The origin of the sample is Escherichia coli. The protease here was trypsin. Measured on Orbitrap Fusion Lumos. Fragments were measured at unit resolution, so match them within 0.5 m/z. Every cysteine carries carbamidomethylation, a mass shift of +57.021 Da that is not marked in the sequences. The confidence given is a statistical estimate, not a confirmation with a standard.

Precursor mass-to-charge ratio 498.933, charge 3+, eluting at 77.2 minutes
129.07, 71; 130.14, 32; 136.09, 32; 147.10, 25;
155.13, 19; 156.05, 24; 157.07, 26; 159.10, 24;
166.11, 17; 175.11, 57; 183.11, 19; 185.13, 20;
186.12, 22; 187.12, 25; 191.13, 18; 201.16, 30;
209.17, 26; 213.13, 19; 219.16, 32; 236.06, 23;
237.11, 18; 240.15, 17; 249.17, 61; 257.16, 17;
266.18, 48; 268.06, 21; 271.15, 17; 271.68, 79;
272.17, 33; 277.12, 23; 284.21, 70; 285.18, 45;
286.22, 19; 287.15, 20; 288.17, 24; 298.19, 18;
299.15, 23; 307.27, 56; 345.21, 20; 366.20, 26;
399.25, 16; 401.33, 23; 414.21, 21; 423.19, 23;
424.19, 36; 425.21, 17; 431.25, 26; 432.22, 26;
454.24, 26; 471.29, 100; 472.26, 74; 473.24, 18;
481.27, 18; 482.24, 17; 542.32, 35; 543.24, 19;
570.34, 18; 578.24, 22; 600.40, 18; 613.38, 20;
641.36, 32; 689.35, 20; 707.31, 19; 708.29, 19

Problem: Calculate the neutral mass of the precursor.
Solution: 1493.777 Da; that is (m/z − 1.00728) times 3.

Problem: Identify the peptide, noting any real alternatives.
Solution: {"RKADVAFEFFHK": "99%"}

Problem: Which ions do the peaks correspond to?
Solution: 129.07 (a1 or y1-H2O), 147.10 (y1), 266.18 (y2-H2O), 284.21 (y2), 414.21 (y3-NH3), 431.25 (y3), 454.24 (b4-NH3 or y7-H2O(2+)), 471.29 (b4), 570.34 (b5 or y9(2+)), 578.24 (y4), 641.36 (b6), 689.35 (y5-H2O), 707.31 (y5)

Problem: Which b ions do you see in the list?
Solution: b4 and b6.

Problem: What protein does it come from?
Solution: Xylose isomerase (xylA, Q7A9X4), residues 81 to 92.